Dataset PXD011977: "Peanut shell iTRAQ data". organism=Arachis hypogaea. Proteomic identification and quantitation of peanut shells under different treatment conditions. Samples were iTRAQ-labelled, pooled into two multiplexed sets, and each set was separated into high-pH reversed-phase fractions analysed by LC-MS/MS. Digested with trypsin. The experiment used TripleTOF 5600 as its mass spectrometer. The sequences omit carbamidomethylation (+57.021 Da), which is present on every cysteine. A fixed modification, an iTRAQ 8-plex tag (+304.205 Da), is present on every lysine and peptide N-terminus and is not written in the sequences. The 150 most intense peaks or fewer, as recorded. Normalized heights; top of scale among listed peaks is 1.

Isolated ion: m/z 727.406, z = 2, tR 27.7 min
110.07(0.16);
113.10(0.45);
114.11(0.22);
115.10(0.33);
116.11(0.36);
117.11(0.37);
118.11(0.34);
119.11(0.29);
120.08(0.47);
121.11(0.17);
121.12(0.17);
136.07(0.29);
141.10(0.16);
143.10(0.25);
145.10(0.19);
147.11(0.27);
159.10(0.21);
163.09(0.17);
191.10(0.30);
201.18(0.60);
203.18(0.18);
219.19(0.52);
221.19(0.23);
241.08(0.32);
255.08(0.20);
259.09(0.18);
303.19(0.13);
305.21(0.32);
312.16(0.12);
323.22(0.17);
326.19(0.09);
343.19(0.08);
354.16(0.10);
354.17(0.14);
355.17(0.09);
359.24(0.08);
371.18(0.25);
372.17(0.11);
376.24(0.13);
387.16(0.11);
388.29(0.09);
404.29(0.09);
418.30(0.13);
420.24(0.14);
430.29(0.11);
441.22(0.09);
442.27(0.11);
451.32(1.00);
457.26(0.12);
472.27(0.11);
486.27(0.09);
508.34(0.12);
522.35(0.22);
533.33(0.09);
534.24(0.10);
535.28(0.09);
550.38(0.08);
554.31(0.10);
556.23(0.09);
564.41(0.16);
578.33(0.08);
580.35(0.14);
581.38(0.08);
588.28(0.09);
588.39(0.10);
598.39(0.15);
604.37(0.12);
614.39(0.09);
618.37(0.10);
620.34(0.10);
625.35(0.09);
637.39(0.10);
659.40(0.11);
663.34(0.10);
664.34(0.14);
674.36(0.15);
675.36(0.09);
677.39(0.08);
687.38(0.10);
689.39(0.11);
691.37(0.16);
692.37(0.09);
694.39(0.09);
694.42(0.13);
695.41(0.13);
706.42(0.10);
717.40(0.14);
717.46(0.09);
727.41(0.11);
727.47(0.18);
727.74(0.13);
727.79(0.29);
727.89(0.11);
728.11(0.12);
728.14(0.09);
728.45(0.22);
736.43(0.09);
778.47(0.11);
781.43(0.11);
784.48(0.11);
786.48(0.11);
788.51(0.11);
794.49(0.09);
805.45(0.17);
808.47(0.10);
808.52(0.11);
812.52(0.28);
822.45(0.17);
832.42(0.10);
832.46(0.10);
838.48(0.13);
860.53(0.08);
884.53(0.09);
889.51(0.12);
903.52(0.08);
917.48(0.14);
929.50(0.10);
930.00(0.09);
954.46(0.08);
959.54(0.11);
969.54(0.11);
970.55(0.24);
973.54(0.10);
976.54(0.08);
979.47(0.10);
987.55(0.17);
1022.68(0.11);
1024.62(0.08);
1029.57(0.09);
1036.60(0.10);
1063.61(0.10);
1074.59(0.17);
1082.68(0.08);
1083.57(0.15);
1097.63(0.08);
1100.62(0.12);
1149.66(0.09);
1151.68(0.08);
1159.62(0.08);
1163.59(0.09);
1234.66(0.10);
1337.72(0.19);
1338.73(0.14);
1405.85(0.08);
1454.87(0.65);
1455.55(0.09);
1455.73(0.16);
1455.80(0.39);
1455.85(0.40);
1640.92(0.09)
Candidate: VEANNNGK (prob. 90%)
Formula: C47[13C]14H104N18[15N]2O20
Calculated monoisotopic mass: 1452.8146 Da
Matched intensity: 18%
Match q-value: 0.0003
Precursor neutral mass: 1452.797 Da
Stretches of unproven order: none
Peak identities: tag reporter (113.10), tag reporter (114.11), tag reporter (115.10), tag reporter (116.11), tag reporter (117.11), tag reporter (118.11), tag reporter (119.11), tag reporter (121.11), tag reporter (121.12), b1+ (404.29), y1+ (451.32), y2+ (508.34), b2+ (533.33), b3+ (604.37), y4+ (736.43), b5+ (832.46)